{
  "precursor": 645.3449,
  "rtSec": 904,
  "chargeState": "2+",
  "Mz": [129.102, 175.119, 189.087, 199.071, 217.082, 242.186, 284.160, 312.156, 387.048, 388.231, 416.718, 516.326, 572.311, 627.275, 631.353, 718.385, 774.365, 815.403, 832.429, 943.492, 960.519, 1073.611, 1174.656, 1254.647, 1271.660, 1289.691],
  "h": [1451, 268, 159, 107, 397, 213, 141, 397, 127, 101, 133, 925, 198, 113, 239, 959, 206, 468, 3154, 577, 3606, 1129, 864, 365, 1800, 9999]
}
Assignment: DTIKNSDKNVR
Certainty: 0.99
Chemical formula: C52H92N18O20
Calculated monoisotopic mass: 1288.6735 Da
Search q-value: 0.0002
Protein match: Telomere-associated protein RIF1 (RIF1, Q5UIP0)
Protein's organism: Homo sapiens
Neutral mass: 1288.675 Da
Marked peaks: precursor+ = 1289.691; y8+ = 960.519; y7+ = 832.429; y9+ = 1073.611; y6+ = 718.385; y4+ = 516.326; y10+ = 1174.656; y8-NH3+ = 943.492; y7-NH3+ = 815.403; b2+ = 217.082; b3-H2O+ = 312.156; y1+ = 175.119; y5+ = 631.353; internal IK = 242.186; b7+ = 774.365; b5+ = 572.311; a2+ = 189.087; y7++ = 416.718; b2-H2O+ = 199.071; y3+ = 388.231

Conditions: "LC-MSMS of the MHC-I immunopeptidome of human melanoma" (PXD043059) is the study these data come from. Organism(s): Homo sapiens. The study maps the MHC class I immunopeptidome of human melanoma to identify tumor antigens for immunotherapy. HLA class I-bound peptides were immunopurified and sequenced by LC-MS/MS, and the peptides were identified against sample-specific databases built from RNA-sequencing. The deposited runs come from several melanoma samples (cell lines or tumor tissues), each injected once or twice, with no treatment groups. The sample: extract: MHC class I immunoprecipitated peptides. Take into account that no protease digestion was applied to these peptides. Spectra from orbitrap.